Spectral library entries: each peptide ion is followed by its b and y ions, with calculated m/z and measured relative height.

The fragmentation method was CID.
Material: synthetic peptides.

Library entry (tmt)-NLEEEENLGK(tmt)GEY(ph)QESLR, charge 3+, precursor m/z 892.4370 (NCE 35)
288.203 Th / 2 [y(2)]
316.672 Th / 4 [y(5)++]
344.213 Th / 15 [b(1)]
375.235 Th / 18 [y(3)]
457.297 Th / 14 [b(2)]
504.278 Th / 5 [y(4)]
586.340 Th / 34 [b(3)]
632.336 Th / 6 [y(5)]
709.848 Th / 19 [y(9)++]
715.382 Th / 29 [b(4)]
738.358 Th / 42 [y(10)++]
794.900 Th / 19 [y(11)++]
807.941 Th / 100 [b(10)++]
836.451 Th / 15 [b(11)++]
844.425 Th / 43 [b(5)]
851.922 Th / 28 [y(12)++]
875.366 Th / 26 [y(6)]
900.973 Th / 43 [b(12)++]
916.443 Th / 7 [y(13)++]
973.468 Th / 48 [b(6)]
980.964 Th / 13 [y(14)++]
1004.408 Th / 5 [y(7)]
1022.487 Th / 14 [b(13)++]
1045.486 Th / 12 [y(15)++]
1061.430 Th / 62 [y(8)]
1086.517 Th / 18 [b(14)++]
1087.510 Th / 36 [b(7)]
1110.007 Th / 6 [y(16)++]
1151.038 Th / 46 [b(15)++]
1166.549 Th / 25 [y(17)++]
1194.554 Th / 10 [b(16)++]
1200.595 Th / 21 [b(8)]
1251.096 Th / 23 [b(17)++]
1257.616 Th / 12 [b(9)]
1418.688 Th / 1 [y(9)]
1475.709 Th / 4 [y(10)]
1614.874 Th / 1 [b(10)]

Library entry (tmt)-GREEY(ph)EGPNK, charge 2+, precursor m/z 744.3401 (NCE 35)
287.192 Th / 1 [b(1)]
358.208 Th / 5 [y(3)]
415.230 Th / 19 [y(4)]
443.293 Th / 8 [b(2)]
458.676 Th / 1 [y(7)++]
472.707 Th / 3 [b(5)++]
523.197 Th / 2 [y(8)++]
537.229 Th / 4 [b(6)++]
544.273 Th / 3 [y(5)]
565.740 Th / 16 [b(7)++]
572.335 Th / 11 [b(3)]
601.248 Th / 1 [y(9)++]
614.266 Th / 11 [b(8)++]
671.287 Th / 100 [b(9)++]
701.378 Th / 19 [b(4)]
787.302 Th / 10 [y(6)]
916.345 Th / 3 [y(7)]
944.408 Th / 4 [b(5)]
1045.387 Th / 4 [y(8)]
1073.450 Th / 35 [b(6)]
1130.472 Th / 14 [b(7)]
1227.524 Th / 2 [b(8)]
1341.567 Th / 2 [b(9)]

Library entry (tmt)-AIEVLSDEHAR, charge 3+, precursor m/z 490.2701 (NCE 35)
175.119 Th / 5 [y(1)]
192.111 Th / 2 [y(3)++]
246.156 Th / 8 [y(2)]
256.632 Th / 5 [y(4)++]
301.207 Th / 1 [b(1)]
314.146 Th / 6 [y(5)++]
357.662 Th / 34 [y(6)++]
383.215 Th / 14 [y(3)]
414.291 Th / 33 [b(2)]
463.738 Th / 11 [y(8)++]
512.258 Th / 14 [y(4)]
543.334 Th / 45 [b(3)]
584.801 Th / 1 [y(10)++]
612.327 Th / 10 [b(9)++]
627.284 Th / 26 [y(5)]
642.402 Th / 100 [b(4)]
647.846 Th / 9 [b(10)++]
714.317 Th / 77 [y(6)]
755.486 Th / 20 [b(5)]
827.401 Th / 12 [y(7)]
842.518 Th / 3 [b(6)]
957.545 Th / 6 [b(7)]
1086.588 Th / 2 [b(8)]

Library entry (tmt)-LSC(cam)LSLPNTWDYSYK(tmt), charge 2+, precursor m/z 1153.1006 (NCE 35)
343.254 Th / 2 [b(1)]
376.276 Th / 5 [y(1)]
430.286 Th / 4 [b(2)]
539.339 Th / 6 [y(2)]
590.317 Th / 11 [b(3)]
626.371 Th / 8 [y(3)]
703.401 Th / 15 [b(4)]
789.434 Th / 44 [y(4)]
790.433 Th / 55 [b(5)]
858.446 Th / 2 [y(12)++]
903.517 Th / 50 [b(6)]
904.461 Th / 28 [y(5)]
1000.570 Th / 1 [b(7)]
1090.541 Th / 9 [y(6)]
1114.613 Th / 4 [b(8)]
1191.588 Th / 5 [y(7)]
1215.661 Th / 4 [b(9)]
1305.631 Th / 3 [y(8)]
1401.740 Th / 7 [b(10)]
1402.684 Th / 100 [y(9)]
1515.768 Th / 12 [y(10)]
1516.767 Th / 37 [b(11)]
1602.800 Th / 16 [y(11)]
1679.830 Th / 4 [b(12)]
1715.884 Th / 4 [y(12)]
1766.862 Th / 3 [b(13)]
1875.915 Th / 2 [y(13)]
1929.925 Th / 3 [b(14)]
1962.947 Th / 6 [y(14)]

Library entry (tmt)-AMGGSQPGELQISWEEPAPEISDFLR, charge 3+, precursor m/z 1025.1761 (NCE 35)
432.248 Th / 3 [b(2)]
435.271 Th / 2 [y(3)]
488.759 Th / 4 [y(8)++]
489.269 Th / 3 [b(3)]
524.277 Th / 1 [y(9)++]
550.298 Th / 6 [y(4)]
572.803 Th / 7 [y(10)++]
633.323 Th / 5 [b(5)]
637.330 Th / 21 [y(5)]
701.846 Th / 2 [y(12)++]
750.414 Th / 10 [y(6)]
761.381 Th / 74 [b(6)]
794.886 Th / 8 [y(13)++]
838.402 Th / 6 [y(14)++]
858.434 Th / 3 [b(7)]
879.457 Th / 4 [y(7)]
894.944 Th / 3 [y(15)++]
915.456 Th / 2 [b(8)]
958.973 Th / 4 [y(16)++]
976.510 Th / 47 [y(8)]
1015.515 Th / 3 [y(17)++]
1044.498 Th / 15 [b(9)]
1047.547 Th / 4 [y(9)]
1080.036 Th / 1 [y(18)++]
1144.600 Th / 100 [y(10)]
1157.582 Th / 30 [b(10)]
1221.103 Th / 2 [y(21)++]
1273.642 Th / 32 [y(11)]
1285.641 Th / 20 [b(11)]
1293.130 Th / 1 [y(23)++]
1321.640 Th / 2 [y(24)++]
1387.161 Th / 1 [y(25)++]
1398.725 Th / 38 [b(12)]
1402.685 Th / 17 [y(12)]
1485.757 Th / 13 [b(13)]
1588.764 Th / 4 [y(13)]
1671.836 Th / 4 [b(14)]
1675.796 Th / 6 [y(14)]
1800.879 Th / 5 [b(15)]
1929.921 Th / 7 [b(16)]

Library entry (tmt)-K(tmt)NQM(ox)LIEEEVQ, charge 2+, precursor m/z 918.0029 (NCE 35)
545.328 Th / 5 [b(5)++]
587.428 Th / 5 [b(1)]
601.870 Th / 11 [b(6)++]
633.273 Th / 2 [y(5)]
666.391 Th / 14 [b(7)++]
701.471 Th / 3 [b(2)]
730.913 Th / 21 [b(8)++]
795.434 Th / 100 [b(9)++]
829.530 Th / 3 [b(3)]
844.968 Th / 90 [b(10)++]
976.565 Th / 2 [b(4)]
1089.649 Th / 3 [b(5)]
1202.733 Th / 8 [b(6)]
1331.776 Th / 3 [b(7)]
1460.818 Th / 2 [b(8)]
1589.861 Th / 2 [b(9)]

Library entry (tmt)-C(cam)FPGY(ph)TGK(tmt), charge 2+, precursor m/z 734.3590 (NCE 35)
376.276 Th / 13 [y(1)]
389.191 Th / 2 [y(4)++]
390.201 Th / 45 [b(1)]
433.297 Th / 9 [y(2)]
466.228 Th / 4 [y(6)++]
534.345 Th / 9 [y(3)]
537.269 Th / 70 [b(2)]
539.762 Th / 4 [y(7)++]
634.322 Th / 2 [b(3)]
691.344 Th / 6 [b(4)]
777.375 Th / 5 [y(4)]
834.396 Th / 21 [y(5)]
931.449 Th / 100 [y(6)]
934.373 Th / 6 [b(5)]
1035.421 Th / 5 [b(6)]
1078.517 Th / 23 [y(7)]
1092.442 Th / 6 [b(7)]